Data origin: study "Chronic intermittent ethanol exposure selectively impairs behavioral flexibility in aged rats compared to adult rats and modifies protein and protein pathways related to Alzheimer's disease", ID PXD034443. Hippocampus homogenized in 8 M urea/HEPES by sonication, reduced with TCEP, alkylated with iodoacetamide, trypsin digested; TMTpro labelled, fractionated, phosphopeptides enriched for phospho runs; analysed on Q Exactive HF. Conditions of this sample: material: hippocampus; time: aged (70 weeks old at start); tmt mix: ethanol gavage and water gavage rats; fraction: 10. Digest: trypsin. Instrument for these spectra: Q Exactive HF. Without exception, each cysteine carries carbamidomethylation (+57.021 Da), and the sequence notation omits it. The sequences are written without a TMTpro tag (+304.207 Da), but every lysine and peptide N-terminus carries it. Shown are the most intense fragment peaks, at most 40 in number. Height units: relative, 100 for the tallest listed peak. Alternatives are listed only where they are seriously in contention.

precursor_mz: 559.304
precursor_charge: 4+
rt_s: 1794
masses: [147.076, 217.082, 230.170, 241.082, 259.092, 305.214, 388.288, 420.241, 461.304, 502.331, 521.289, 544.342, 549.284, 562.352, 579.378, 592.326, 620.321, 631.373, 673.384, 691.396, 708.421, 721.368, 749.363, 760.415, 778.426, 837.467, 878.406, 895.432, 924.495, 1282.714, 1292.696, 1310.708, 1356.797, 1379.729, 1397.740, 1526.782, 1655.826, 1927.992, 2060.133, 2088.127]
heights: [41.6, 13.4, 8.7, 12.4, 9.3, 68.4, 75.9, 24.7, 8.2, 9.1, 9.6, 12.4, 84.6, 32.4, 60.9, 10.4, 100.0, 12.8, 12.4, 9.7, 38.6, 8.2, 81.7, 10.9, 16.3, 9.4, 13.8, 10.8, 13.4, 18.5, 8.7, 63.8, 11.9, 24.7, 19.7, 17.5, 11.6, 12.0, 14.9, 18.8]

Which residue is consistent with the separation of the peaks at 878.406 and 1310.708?
The gap comes to 432.302. The residue that fits is lysine (K) with a TMTpro tag, residue mass 432.302.

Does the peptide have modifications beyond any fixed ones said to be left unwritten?
No modification to report.

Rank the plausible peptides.
* DEAEEKSEEKQ [near certain]

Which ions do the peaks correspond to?
147.08 is y1 | 217.08 is internal-SE | 241.08 is internal-EE-H2O | 259.09 is internal-EE | 305.21 is intact tag | 420.24 is b1 | 521.29 is a2 | 549.28 is b2 | 562.35 is y2-NH3 | 579.38 is y2 | 592.33 is a3 | 620.32 is b3 | 691.40 is y3-NH3 | 708.42 is y3 | 721.37 is a4 | 749.36 is b4 | 778.43 is internal-EEKS | 837.47 is y4 | 878.41 is b5 | 924.50 is y5 | 1282.71 is a6 | 1292.70 is b6-H2O | 1310.71 is b6 | 1356.80 is y6 | 1379.73 is b7-H2O | 1397.74 is b7 | 1526.78 is b8 | 1655.83 is b9 | 2060.13 is a10 | 2088.13 is b10

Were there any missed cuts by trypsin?
Missed sites: 2, after K6 and K10.

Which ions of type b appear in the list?
b1, b2, b3, b4, b5, b6, b7, b8, b9 and b10.

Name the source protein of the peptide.
RAN binding protein 1 (Ranbp1, D4A2G9), residues 209 to 219; the same sequence is also encoded elsewhere (other genes: 1).